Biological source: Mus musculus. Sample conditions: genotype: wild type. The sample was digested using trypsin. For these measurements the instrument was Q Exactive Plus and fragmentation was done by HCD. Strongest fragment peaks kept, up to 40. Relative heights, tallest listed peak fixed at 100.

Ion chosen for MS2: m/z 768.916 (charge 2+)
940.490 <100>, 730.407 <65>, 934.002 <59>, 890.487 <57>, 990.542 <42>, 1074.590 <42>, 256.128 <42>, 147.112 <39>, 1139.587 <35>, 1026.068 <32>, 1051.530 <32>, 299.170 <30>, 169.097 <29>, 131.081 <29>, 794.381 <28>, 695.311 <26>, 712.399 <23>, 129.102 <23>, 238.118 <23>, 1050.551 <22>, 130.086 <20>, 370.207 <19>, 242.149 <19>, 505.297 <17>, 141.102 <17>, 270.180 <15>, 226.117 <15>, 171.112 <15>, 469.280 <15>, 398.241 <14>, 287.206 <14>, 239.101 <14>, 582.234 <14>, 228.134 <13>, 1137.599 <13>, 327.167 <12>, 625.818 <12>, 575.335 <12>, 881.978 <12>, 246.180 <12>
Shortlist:
1) VGLQAQPMHSELVK	very strong
Formula: C67H113N19O20S
Monoisotopic mass: 1535.8130 Da
Bonds covered: 8 of 13
Source protein: Ankyrin-2 (Ank2, Q8C8R3)
Position in protein: 1161-1174
Order not fixed by the main ion series: V1-L3, P7-M8, S10-L12
Matched peaks:
mz,ion
147.112,y(1)+
246.180,y(2)+
575.335,y(5)+
712.399,y(6)+
940.490,y(8)+
1139.587,y(10)+
270.180,b(3)+
398.241,b(4)+
469.280,b(5)+
130.086,y(1)-NH3+
1050.551,y(9)-H2O+
1051.530,y(9)-NH3+
625.818,y(11)-NH3++
129.102,a(2)+
299.170,internal GLQ
370.207,internal GLQA
582.234,internal PMHSE